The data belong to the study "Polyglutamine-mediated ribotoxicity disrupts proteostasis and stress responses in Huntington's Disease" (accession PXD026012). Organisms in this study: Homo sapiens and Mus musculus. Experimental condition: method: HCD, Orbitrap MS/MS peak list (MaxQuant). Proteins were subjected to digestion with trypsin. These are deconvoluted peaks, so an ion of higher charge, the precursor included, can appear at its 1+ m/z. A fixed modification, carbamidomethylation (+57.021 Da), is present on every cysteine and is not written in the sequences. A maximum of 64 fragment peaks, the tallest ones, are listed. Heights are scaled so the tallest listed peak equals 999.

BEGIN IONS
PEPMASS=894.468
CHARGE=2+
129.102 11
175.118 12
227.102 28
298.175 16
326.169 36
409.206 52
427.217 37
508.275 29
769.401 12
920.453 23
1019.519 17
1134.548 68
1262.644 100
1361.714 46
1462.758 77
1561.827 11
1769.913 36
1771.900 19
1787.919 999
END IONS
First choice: not identified